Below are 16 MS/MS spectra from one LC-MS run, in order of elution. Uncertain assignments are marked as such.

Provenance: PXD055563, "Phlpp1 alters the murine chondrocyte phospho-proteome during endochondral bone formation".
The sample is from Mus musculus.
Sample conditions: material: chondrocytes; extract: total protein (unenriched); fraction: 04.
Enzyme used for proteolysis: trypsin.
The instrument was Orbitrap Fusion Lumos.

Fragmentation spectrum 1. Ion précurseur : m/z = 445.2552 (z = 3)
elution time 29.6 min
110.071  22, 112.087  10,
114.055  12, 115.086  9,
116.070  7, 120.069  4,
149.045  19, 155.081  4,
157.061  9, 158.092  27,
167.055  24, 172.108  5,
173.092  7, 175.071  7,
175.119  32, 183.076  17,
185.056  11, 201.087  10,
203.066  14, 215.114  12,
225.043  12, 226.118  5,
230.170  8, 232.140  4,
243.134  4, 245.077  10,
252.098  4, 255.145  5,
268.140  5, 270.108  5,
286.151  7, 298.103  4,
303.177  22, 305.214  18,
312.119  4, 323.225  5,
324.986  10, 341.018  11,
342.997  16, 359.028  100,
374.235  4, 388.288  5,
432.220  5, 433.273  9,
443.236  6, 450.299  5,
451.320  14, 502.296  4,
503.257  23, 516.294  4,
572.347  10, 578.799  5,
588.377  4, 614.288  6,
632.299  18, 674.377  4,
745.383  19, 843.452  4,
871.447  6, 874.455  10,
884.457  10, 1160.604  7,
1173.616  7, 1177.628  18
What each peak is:
ion	m/z
y1+ +R	175.119
y2+ +G	232.140
y3+ +A	303.177
y4+ +E	432.220
y5+ +A	503.257
y6+ +E	632.299
y7+ +L	745.383
b1+ +(tmtpro)-Q	433.273
b6++	516.294
y1-NH3+	158.092
y2-NH3+	215.114
y3-NH3+	286.151
y6-H2O+	614.288
y8-NH3+	884.457
b2-NH3+	572.347
imm(R-NH3)	112.087
tag ion	305.214
Match: (tmtpro)-QRLEAEAGR (confidence 0.99)

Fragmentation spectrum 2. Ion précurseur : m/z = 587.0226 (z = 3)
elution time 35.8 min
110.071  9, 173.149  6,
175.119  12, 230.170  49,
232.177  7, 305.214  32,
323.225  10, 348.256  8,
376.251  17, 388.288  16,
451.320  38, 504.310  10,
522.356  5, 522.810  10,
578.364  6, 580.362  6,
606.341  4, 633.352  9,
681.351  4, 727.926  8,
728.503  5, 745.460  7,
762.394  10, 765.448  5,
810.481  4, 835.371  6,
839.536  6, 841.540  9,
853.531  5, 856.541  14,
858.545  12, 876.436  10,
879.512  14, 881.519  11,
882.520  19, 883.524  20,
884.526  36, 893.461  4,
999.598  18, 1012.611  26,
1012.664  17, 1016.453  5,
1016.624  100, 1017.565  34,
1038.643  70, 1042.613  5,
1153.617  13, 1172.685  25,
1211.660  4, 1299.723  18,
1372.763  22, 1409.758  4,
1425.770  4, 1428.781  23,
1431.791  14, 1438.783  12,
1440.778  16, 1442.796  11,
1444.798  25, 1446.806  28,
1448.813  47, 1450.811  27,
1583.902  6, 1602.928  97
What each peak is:
ion	m/z
y1+ +K(tmtpro)	451.320
b1+ +(tmtpro)-A	376.251
b2+ +Q	504.310
b3+ +E	633.352
b4+ +E	762.394
b5+ +N	876.436
a1+	348.256
tag ion	305.214
Match: (tmtpro)-AQEENK(tmtpro)K(tmtpro) (confidence 0.90)

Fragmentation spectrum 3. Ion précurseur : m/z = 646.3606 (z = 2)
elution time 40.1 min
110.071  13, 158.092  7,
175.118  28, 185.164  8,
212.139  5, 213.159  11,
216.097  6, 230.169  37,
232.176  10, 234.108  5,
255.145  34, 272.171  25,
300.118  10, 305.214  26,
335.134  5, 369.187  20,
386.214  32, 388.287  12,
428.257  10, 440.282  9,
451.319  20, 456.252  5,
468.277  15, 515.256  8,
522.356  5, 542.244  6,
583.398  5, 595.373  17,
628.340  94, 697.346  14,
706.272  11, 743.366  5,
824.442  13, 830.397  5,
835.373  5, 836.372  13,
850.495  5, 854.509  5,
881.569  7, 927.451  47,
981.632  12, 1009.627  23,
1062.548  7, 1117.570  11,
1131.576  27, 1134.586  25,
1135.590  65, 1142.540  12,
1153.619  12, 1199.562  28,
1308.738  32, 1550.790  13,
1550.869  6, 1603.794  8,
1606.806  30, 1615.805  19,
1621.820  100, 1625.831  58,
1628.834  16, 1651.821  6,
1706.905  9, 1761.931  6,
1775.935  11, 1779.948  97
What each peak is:
ion	m/z
y1+ +K(tmtpro)	451.319
y3+ +GS	595.373
y6+ +GGD	824.442
b1+ +(tmtpro)-Y	468.277
b4+ +GGD	697.346
a1+	440.282
tag ion	305.214
Match: (tmtpro)-YGGDGSK(tmtpro) (confidence 0.85)

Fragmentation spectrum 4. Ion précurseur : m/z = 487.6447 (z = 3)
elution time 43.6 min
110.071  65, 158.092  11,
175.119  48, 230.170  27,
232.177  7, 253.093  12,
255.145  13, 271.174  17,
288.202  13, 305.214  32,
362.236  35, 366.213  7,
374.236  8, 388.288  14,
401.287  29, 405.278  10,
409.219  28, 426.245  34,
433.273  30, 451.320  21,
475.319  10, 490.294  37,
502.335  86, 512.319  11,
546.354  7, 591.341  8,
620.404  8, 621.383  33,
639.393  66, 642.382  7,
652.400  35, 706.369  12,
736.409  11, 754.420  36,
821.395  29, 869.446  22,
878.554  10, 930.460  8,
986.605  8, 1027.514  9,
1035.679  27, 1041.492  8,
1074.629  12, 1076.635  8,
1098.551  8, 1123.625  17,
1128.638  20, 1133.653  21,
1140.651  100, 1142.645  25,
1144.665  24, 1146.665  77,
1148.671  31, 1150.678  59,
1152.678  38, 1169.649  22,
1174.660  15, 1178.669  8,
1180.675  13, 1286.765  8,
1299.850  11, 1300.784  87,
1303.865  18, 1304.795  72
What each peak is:
ion	m/z
y1+ +R	175.119
y4+ +PGP	426.245
y7+ +AGK(tmtpro)	986.605
b1+ +(tmtpro)-G	362.236
b2+ +I	475.319
b3+ +A	546.354
b5+ +GK(tmtpro)	1035.679
y1-NH3+	158.092
y2-NH3+	255.145
y4-NH3+	409.219
tag ion	305.214
Match: (tmtpro)-GIAGK(tmtpro)PGPR (confidence 0.90)
Likely co-fragmented peptide: (tmtpro)-GAGTDDHTLIR (3+), giving y2+ 288.202, y3+ 401.287, b2+ 433.273, b3+ 490.294, y4+ 502.335, b4+ 591.341, y5+ 639.393, b5+ 706.369, y6+ 754.420, b6+ 821.395, y7+ 869.446, y9+ 1027.514, y10+ 1098.551

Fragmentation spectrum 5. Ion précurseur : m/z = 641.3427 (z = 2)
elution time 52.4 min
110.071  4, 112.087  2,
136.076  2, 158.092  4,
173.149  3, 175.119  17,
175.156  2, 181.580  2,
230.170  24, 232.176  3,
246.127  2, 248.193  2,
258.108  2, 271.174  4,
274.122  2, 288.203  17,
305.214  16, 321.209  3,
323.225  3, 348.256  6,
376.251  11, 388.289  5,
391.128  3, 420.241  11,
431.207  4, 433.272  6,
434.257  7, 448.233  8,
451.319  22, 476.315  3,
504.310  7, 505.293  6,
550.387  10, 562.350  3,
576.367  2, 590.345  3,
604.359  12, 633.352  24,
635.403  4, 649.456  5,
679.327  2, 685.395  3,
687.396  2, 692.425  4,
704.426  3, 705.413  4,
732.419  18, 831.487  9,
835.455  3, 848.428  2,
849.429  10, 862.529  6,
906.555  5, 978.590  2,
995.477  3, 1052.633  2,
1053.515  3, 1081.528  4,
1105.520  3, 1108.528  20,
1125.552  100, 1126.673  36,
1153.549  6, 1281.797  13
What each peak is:
ion	m/z
y1+ +R	175.119
y2+ +L	288.203
y3+ +C(cam)	448.233
y7+	848.428
b1+ +(tmtpro)-E	434.257
b2+ +A	505.293
b3+ +V	604.359
b4+ +T	705.413
y1-NH3+	158.092
y2-NH3+	271.174
y3-NH3+	431.207
b4-H2O+	687.396
a3+	576.367
imm(R-NH3)	112.087
tag ion	305.214
Match: (tmtpro)-EAVTEC(cam)LR (confidence 0.99)
Likely co-fragmented peptide: (tmtpro)-AGAEVVK(tmtpro) (2+), giving b2+ 433.272, y1+ 451.319, b3+ 504.310, y2+ 550.387, b4+ 633.352, y3+ 649.456, b5+ 732.419, b6+ 831.487, y6+ 906.555

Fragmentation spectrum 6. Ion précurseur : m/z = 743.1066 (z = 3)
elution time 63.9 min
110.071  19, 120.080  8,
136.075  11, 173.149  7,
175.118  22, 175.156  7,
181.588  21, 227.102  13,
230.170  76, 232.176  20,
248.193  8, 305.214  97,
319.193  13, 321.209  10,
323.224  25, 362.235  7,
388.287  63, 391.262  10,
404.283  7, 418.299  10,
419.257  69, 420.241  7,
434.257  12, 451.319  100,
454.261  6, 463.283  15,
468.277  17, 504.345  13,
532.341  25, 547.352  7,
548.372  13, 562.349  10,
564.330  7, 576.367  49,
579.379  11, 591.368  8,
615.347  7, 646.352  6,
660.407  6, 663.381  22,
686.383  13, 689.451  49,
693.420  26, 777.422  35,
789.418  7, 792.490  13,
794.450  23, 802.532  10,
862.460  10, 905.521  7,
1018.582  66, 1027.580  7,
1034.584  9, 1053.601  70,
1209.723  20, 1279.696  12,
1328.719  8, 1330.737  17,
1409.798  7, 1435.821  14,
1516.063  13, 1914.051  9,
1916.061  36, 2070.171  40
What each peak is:
ion	m/z
y1+ +K(tmtpro)	451.319
y2+ +Q	579.379
y3+ +N	693.420
y4+ +V	792.490
y6+ +PE	1018.582
b1+ +(tmtpro)-N	419.257
b2+ +I	532.341
b3+ +M	663.381
b4+ +N	777.422
b5+ +K(tmtpro)	1209.723
b7+ +PE	1435.821
y2-NH3+	562.349
b3-NH3+	646.352
a1+	391.262
a2+	504.345
tag ion	305.214
Match: (tmtpro)-NIMNK(tmtpro)PEVNQK(tmtpro) (confidence 0.99)

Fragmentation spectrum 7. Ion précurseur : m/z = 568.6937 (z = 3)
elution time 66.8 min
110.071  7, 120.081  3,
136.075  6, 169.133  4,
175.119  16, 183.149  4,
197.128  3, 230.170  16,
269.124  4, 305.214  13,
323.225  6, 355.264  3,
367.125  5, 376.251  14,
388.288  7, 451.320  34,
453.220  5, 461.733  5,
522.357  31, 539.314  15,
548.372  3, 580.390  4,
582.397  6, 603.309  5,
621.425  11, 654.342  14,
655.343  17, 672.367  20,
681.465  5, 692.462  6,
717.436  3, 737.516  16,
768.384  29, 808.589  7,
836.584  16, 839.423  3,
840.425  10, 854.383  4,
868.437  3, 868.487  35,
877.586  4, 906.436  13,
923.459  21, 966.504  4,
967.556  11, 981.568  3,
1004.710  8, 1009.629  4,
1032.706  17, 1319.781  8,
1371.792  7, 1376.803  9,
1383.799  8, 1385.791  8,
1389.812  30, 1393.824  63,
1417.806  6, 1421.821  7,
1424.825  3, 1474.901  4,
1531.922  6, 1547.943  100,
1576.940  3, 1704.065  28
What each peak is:
ion	m/z
y1+ +R	175.119
y6+	672.367
y8+ +PV	868.487
y9+ +V	967.556
b1+ +(tmtpro)-K(tmtpro)	737.516
b2+ +V	836.584
b4+ +PV	1032.706
y6-NH3+	655.343
a2+	808.589
a4+	1004.710
prec+	1704.065
tag ion	305.214
Match: (tmtpro)-K(tmtpro)VPVPIGTER (confidence 0.90)

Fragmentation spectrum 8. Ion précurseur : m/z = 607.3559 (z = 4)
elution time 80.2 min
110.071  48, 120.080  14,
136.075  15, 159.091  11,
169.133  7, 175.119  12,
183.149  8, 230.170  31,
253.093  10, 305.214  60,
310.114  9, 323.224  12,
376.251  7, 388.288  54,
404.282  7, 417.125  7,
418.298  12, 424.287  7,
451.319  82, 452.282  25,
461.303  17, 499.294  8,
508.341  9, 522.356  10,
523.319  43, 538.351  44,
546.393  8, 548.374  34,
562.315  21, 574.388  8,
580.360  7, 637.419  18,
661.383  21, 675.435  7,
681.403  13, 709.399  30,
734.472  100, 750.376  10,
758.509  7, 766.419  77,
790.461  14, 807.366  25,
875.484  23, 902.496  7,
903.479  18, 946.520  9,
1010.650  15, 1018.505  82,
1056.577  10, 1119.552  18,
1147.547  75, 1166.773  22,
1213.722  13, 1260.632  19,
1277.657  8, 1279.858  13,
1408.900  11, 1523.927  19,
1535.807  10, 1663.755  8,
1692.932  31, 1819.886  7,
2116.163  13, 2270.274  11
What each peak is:
ion	m/z
y1+ +K(tmtpro)	451.319
y2+ +S	538.351
y3+ +V	637.419
y4+ +P	734.472
y5+ +K(tmtpro)	1166.773
y6+ +L	1279.858
y7+ +E	1408.900
y8+ +D	1523.927
b1+ +(tmtpro)-F	452.282
b2+ +A	523.319
b3+ +W	709.399
b4+ +G	766.419
b5+ +H	903.479
b6+ +D	1018.505
b7+ +E	1147.547
b8+ +L	1260.632
b9+ +K(tmtpro)	1692.932
a1+	424.287
a3+	681.403
a5+	875.484
a7+	1119.552
internal HD	253.093
internal GHD	310.114
internal LK(tmtpro)	546.393
internal ELK(tmtpro)	675.435
internal DELK(tmtpro)	790.461
imm(H)	110.071
imm(F)	120.080
imm(W)	159.091
tag ion	305.214
Match: (tmtpro)-FAWGHDELK(tmtpro)PVSK(tmtpro) (confidence 0.99)

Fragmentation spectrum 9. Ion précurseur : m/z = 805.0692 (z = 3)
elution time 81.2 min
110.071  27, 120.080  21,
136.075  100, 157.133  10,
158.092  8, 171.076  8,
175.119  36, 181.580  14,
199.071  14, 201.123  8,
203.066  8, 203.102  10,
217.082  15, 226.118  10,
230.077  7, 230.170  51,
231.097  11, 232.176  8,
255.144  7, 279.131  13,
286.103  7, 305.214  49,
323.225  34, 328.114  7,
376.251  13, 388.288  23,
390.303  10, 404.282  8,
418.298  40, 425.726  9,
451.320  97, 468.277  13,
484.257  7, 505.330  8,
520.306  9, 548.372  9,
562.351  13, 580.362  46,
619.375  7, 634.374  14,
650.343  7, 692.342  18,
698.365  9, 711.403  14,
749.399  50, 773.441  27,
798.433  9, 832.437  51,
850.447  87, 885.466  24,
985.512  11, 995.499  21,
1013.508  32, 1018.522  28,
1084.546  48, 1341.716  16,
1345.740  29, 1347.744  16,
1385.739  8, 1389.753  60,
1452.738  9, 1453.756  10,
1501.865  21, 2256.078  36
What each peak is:
ion	m/z
y1+ +K(tmtpro)	451.320
y2+ +E	580.362
y3+ +M	711.403
y4+ +S	798.433
y5+ +S	885.466
b1+ +(tmtpro)-I	418.298
b2+ +S	505.330
b3+ +E	634.374
b4+ +D	749.399
b5+ +T	850.447
b6+ +Y	1013.508
b7+ +A	1084.546
y2-H2O+	562.351
b5-H2O+	832.437
b6-H2O+	995.499
a1+	390.303
a6+	985.512
internal SE-H2O	199.071
internal DS	203.066
internal SE	217.082
imm(Y)	136.075
tag ion	305.214
Match: (tmtpro)-ISEDTYALDSESSMEK(tmtpro) (confidence 0.99)

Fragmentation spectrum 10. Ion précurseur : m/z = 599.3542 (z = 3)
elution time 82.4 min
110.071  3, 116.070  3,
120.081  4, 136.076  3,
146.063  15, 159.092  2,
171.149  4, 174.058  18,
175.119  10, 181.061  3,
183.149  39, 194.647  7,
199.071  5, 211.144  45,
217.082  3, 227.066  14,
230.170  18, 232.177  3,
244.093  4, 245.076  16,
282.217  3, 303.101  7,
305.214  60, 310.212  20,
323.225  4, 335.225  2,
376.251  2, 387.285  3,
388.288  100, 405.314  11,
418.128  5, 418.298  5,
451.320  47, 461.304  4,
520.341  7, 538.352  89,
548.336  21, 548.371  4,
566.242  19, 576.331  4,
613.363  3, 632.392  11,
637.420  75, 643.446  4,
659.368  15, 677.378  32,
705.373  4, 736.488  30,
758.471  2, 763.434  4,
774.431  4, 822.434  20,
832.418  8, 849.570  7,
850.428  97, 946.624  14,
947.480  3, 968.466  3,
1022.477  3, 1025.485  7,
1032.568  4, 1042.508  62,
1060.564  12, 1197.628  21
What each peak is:
ion	m/z
y1+ +K(tmtpro)	451.320
y2+ +S	538.352
y3+ +V	637.420
y4+ +V	736.488
y5+ +L	849.570
y6+ +P	946.624
b1+ +(ac)-M	174.058
b2+ +E	303.101
b3+ +D	418.128
b4+ +K(tmtpro)	850.428
b5+ +P	947.480
b6+ +L	1060.564
y2-H2O+	520.341
b4-H2O+	832.418
a1+	146.063
a4+	822.434
a6+	1032.568
internal PL-CO	183.149
internal PL	211.144
internal ED-CO	217.082
internal ED-H2O	227.066
internal ED	245.076
internal PLV	310.212
internal DK(tmtpro)	548.336
internal K(tmtpro)PL	643.446
internal EDK(tmtpro)-H2O	659.368
internal EDK(tmtpro)	677.378
internal DK(tmtpro)PL	758.471
internal EDK(tmtpro)P	774.431
tag ion	305.214
Match: (ac)-MEDK(tmtpro)PLVVSK(tmtpro) (confidence 0.99)

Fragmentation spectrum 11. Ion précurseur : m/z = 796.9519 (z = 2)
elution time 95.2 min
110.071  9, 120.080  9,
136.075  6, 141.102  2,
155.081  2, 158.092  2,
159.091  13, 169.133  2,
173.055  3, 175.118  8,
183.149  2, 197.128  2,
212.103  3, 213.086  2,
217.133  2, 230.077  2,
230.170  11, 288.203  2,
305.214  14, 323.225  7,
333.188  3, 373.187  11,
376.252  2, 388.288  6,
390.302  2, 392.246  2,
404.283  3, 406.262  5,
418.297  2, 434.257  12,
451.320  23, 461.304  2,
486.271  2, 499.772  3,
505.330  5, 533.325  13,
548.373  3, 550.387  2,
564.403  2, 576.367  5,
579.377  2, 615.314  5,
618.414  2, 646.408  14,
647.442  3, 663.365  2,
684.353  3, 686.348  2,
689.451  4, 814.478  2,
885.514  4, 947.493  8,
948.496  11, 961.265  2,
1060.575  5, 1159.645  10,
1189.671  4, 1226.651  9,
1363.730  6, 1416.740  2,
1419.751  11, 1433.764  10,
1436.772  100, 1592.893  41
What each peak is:
ion	m/z
y1+ +R	175.118
y3+ +AS	333.188
y8+	947.493
y9+ +I	1060.575
y10+ +V	1159.645
b1+ +(tmtpro)-E	434.257
b2+ +V	533.325
b3+ +I	646.408
y1-NH3+	158.092
y6-NH3+	686.348
a1+	406.262
a2+	505.330
a3+	618.414
prec+	1592.893
internal PFQ	373.187
internal IPFQ	486.271
internal PFQLE	615.314
imm(F)	120.080
tag ion	305.214
Match: (tmtpro)-EVIPFQLEASR (confidence 0.98)

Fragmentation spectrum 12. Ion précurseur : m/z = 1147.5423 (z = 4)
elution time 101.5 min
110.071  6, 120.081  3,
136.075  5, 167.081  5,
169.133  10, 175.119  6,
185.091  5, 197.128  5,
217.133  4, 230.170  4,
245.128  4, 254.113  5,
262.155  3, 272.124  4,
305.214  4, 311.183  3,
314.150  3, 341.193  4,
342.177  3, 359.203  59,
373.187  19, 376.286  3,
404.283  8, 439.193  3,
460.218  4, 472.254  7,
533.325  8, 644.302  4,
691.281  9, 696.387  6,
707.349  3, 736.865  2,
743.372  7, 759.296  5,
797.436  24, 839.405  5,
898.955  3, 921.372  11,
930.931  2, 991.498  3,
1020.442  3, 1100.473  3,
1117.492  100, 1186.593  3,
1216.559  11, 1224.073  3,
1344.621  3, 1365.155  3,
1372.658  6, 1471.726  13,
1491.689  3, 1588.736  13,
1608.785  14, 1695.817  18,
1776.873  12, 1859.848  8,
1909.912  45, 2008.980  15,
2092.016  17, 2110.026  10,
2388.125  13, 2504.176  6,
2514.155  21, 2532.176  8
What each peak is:
ion	m/z
y1+ +R	175.119
y3+ +PS	359.203
y6+ +GC(cam)D	691.281
y8+ +TE	921.372
y9+ +V	1020.442
y10+ +P	1117.492
y11+ +V	1216.559
y12+ +Q	1344.621
y13+ +F	1491.689
y14+ +P	1588.736
y17+ +PSS	1859.848
b1+ +(tmtpro)-V	404.283
b2+ +E	533.325
b3+ +Y	696.387
b4+ +T	797.436
b7+ +PYE	1186.593
b9+ +EG	1372.658
b10+ +V	1471.726
b11+ +H	1608.785
b12+ +S	1695.817
b14+ +VD	1909.912
b15+ +V	2008.980
b16+ +T	2110.026
b18+ +YD	2388.125
b20+ +GS	2532.176
y3-H2O+	341.193
y3-NH3+	342.177
y10-NH3+	1100.473
b12-H2O++	839.405
b13-H2O+	1776.873
b16-H2O+	2092.016
b20-H2O+	2514.155
a1+	376.286
a20+	2504.176
internal SP-H2O	167.081
internal PV-CO	169.133
internal SP	185.091
internal PV	197.128
internal PF-CO	217.133
internal PF	245.128
internal PSS-H2O	254.113
internal PSS	272.124
internal PFQ	373.187
internal HSVD	439.193
internal SPFQ	460.218
internal PFQV	472.254
internal PSSPFQ	644.302
imm(H)	110.071
imm(F)	120.081
imm(Y)	136.075
tag ion	305.214
Match: (tmtpro)-VEYTPYEEGVHSVDVTYDGSPVPSSPFQVPVTEGC(cam)DPSR (confidence 0.99)

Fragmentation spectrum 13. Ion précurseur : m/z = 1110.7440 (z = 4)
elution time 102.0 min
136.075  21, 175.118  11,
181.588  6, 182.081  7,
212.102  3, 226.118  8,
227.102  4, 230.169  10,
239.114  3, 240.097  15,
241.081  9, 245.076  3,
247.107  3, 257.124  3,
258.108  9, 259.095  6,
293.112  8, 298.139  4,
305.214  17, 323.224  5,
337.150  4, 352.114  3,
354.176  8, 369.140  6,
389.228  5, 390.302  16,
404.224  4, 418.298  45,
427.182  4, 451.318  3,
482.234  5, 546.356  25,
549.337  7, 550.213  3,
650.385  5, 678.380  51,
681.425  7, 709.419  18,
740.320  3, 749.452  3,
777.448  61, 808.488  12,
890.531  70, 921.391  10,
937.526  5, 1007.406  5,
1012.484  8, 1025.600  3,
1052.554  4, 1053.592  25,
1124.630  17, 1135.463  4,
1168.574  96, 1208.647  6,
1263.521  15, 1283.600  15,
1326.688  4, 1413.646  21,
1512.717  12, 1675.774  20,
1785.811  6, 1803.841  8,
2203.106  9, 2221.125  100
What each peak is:
ion	m/z
y1+ +Y	182.081
y7+	921.391
b1+ +(tmtpro)-L	418.298
b2+ +M	549.337
b3+ +E	678.380
b4+ +V	777.448
b5+ +L	890.531
b6+ +Y	1053.592
b7+ +A	1124.630
b9+ +SD	1326.688
y2-H2O+	293.112
y4-H2O+	550.213
a1+	390.302
a3+	650.385
a4+	749.452
a6+	1025.600
internal PEA	298.139
internal QQP	354.176
internal EPEA	427.182
internal QQPQ	482.234
internal PQQQEE	740.320
imm(Y)	136.075
tag ion	305.214
Match: (tmtpro)-LMEVLYASDEQEGQTEEPEAEEQAHDQQPQQQEEY (confidence 0.90)

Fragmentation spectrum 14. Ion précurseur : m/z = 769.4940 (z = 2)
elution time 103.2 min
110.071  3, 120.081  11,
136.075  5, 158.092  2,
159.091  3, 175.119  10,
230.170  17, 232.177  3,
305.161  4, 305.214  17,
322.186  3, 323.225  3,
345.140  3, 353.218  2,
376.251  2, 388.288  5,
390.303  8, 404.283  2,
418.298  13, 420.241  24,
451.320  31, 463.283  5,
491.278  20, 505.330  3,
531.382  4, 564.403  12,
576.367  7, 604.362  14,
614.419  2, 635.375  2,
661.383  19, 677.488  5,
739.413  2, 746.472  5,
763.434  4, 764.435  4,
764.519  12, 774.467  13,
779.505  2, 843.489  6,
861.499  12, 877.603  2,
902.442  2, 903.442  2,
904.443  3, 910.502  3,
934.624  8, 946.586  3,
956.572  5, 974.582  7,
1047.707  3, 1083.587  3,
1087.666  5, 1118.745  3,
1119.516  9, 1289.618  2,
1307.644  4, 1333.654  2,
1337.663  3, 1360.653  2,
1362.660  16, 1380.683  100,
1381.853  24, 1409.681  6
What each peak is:
ion	m/z
y1+ +K(tmtpro)	451.320
y2+ +L	564.403
y3+ +L	677.488
y4+ +S	764.519
y5+ +I	877.603
y6+ +G	934.624
y7+ +I	1047.707
y8+ +A	1118.745
b1+ +(tmtpro)-D	420.241
b2+ +A	491.278
b3+ +I	604.362
b4+ +G	661.383
b5+ +I	774.467
b6+ +S	861.499
b7+ +L	974.582
b8+ +L	1087.666
b6-H2O+	843.489
b7-H2O+	956.572
a2+	463.283
a3+	576.367
a5+	746.472
a7+	946.586
tag ion	305.214
Match: (tmtpro)-DAIGISLLK(tmtpro) (confidence 0.99)

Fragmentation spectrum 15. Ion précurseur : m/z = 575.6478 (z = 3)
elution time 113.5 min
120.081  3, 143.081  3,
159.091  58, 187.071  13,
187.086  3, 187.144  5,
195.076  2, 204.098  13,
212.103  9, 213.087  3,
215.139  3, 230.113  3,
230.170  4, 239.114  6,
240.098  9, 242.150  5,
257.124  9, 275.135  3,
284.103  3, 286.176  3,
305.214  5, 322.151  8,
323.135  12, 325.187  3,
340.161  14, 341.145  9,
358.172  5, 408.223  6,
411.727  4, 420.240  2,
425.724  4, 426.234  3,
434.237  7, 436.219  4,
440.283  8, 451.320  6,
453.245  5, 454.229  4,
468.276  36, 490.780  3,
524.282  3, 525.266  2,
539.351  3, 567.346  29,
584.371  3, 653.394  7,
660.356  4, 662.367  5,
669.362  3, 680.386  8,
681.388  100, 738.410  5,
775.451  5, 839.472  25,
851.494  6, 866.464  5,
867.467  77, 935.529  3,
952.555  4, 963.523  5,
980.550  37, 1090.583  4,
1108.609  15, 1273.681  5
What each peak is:
ion	m/z
y2+ +AN	204.098
y3+ +A	275.135
b1+ +(tmtpro)-Y	468.276
b2+ +V	567.346
b3+ +N	681.388
b4+ +W	867.467
b5+ +I	980.550
b6+ +Q	1108.609
y2-NH3+	187.071
y3-H2O+	257.124
b5-NH3+	963.523
a1+	440.283
a2+	539.351
a3+	653.394
a4+	839.472
a5+	952.555
internal AA	143.081
internal TI-CO	187.144
internal QT-H2O	212.103
internal TI	215.139
internal QT	230.113
internal IQ	242.150
internal TIA	286.176
internal QQT-H2O	340.161
internal QQT	358.172
imm(W)	159.091
tag ion	305.214
Match: (tmtpro)-YVNWIQQTIAAN (confidence 0.99)

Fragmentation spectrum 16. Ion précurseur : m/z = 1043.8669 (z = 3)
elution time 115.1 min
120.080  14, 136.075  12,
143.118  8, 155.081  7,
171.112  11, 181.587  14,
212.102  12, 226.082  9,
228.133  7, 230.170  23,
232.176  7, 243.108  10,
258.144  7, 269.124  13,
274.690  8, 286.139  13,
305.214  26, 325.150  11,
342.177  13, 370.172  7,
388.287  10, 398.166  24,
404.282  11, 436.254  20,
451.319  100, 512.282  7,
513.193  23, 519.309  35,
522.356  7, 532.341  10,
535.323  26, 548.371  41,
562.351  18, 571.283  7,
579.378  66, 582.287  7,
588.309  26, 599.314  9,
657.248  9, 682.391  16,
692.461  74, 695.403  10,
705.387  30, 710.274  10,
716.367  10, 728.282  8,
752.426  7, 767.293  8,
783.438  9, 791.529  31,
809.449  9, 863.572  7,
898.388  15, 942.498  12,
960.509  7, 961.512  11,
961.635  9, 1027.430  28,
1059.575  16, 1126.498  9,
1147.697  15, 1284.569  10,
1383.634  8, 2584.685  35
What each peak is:
ion	m/z
y1+ +K(tmtpro)	451.319
y2+ +Q	579.378
y3+ +L	692.461
y4+ +V	791.529
y6+ +VA	961.635
y8+ +AD	1147.697
y2-NH3+	562.351
internal PGG	212.102
internal VSA	258.144
internal PGGG	269.124
internal VAD	286.139
internal VQN	342.177
internal PGGGE	398.166
internal PGGGED	513.193
tag ion	305.214
Match: (ac)-SEPGGGEDGSAGLEVSAVQNVADVAVLQK(tmtpro) (confidence 0.60)